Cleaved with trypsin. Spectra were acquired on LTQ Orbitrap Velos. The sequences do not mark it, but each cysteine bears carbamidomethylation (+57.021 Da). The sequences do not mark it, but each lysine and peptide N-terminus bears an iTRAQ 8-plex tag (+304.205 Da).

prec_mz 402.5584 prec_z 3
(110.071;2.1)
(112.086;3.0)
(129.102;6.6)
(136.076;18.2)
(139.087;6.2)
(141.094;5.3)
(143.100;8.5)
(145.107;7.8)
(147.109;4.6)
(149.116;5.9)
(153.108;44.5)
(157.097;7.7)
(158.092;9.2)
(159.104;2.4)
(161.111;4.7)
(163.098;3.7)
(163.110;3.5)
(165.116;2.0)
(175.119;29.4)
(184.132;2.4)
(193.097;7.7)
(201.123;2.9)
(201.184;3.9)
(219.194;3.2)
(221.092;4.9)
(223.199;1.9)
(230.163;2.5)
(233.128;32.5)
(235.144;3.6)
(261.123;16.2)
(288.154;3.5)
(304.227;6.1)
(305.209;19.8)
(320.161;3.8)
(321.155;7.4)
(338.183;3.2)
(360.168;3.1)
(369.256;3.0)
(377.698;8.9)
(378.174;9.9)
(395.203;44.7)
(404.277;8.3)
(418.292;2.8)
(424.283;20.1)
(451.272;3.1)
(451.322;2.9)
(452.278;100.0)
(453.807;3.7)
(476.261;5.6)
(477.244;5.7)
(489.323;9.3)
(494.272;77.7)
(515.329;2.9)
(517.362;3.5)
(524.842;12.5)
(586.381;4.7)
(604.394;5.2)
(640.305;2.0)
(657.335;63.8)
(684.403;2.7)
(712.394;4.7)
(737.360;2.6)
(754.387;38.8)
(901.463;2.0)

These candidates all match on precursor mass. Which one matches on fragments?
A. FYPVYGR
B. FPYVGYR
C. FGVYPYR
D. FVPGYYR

The answer is FPYVGYR, option B. b and y ions that find a matching peak: 7 for A, 9 for B, 5 for C and 5 for D.

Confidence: confident, 99%
Matched peaks:
m/z 112.09: immonium R-NH3
m/z 129.10: int. VG-CO
m/z 136.08: immonium Y
m/z 157.10: int. VG
m/z 158.09: y1-NH3
m/z 175.12: y1
m/z 193.10: int. GY-CO
m/z 221.09: int. GY
m/z 233.13: int. PY-CO
m/z 261.12: int. PY
m/z 320.16: int. YVG
m/z 321.16: y2-NH3
m/z 338.18: y2
m/z 377.70: y6^2
m/z 378.17: y3-NH3
m/z 395.20: y3
m/z 424.28: a1
m/z 452.28: b1
m/z 476.26: y4-H2O
m/z 477.24: y4-NH3
m/z 494.27: y4
m/z 640.31: y5-NH3
m/z 657.34: y5
m/z 684.40: a3
m/z 712.39: b3
m/z 737.36: y6-NH3
m/z 754.39: y6